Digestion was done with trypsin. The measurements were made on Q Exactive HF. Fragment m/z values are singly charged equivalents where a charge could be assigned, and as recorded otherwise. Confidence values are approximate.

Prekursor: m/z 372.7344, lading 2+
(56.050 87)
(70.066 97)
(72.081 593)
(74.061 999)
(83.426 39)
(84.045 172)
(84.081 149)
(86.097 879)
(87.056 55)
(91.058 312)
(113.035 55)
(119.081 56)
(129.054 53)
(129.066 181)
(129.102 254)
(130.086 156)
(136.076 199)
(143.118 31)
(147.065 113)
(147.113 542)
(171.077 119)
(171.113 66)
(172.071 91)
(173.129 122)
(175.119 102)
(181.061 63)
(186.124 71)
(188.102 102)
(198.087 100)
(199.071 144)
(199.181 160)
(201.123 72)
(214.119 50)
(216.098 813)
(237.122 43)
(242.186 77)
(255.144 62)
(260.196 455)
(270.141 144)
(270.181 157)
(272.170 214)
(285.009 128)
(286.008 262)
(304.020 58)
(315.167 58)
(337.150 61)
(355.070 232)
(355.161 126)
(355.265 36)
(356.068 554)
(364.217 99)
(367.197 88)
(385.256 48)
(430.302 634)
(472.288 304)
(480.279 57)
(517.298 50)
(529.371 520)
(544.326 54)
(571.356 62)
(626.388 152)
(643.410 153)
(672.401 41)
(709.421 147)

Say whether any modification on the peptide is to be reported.
No modification to report.

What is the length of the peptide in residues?
7 amino acid residues.

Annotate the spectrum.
{"147.113": "y1 +K", "260.196": "y2 +L", "430.302": "y4 +GI", "529.371": "y5 +V", "643.410": "y6 +N", "216.098": "b2 +TN", "315.167": "b3 +V", "129.102": "y1-H2O", "130.086": "y1-NH3", "242.186": "y2-H2O", "626.388": "y6-NH3", "198.087": "b2-H2O", "199.071": "b2-NH3", "355.161": "b4-NH3", "74.061": "a1", "188.102": "a2", "364.217": "precursor-NH3 2+", "143.118": "internal GI-CO", "171.113": "internal GI", "186.124": "internal NV-CO", "214.119": "internal NV", "270.181": "internal VGI", "72.081": "Imm-V", "84.081": "Imm-K-NH3", "86.097": "Imm-L/I", "87.056": "Imm-N"}

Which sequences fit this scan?
1. TNVGILK - near certain